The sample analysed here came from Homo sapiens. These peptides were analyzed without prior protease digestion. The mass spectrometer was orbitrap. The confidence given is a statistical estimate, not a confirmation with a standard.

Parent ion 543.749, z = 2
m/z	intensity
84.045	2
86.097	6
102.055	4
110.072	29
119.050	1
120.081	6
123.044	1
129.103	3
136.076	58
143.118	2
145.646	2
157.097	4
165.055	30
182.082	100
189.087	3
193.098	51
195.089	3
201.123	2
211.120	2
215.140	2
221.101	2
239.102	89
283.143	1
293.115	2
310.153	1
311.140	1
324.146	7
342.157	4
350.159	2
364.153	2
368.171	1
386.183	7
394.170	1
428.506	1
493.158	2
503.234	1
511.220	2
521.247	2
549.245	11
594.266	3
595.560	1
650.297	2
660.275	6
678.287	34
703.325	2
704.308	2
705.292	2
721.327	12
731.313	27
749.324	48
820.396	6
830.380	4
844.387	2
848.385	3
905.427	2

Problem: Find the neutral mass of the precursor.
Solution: Computed: 1085.483 Da. Method: (m/z − 1.00728) × 2.

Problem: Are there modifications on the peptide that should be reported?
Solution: The answer is no.

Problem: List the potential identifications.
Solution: HTFYEAVGY
Estimated probability: 0.99
Alternatives: nothing close

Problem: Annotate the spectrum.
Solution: {"182.08": "y1", "239.10": "y2", "136.08": "immonium Y", "749.32": "b6", "678.29": "b5", "110.07": "immonium H", "731.31": "b6-H2O", "721.33": "a6", "549.25": "b4", "386.18": "b3", "660.28": "b5-H2O", "120.08": "immonium F", "820.40": "a7", "157.10": "int. VG", "830.38": "b7-H2O", "102.06": "immonium E", "848.39": "b7", "129.10": "int. VG-CO", "84.05": "immonium E-H2O", "293.12": "int. YE", "650.30": "a5", "521.25": "a4", "364.15": "int. YEA", "221.10": "b2-H2O", "211.12": "a2", "511.22": "int. FYEA", "311.14": "int. FY", "368.17": "b3-H2O", "283.14": "int. FY-CO"}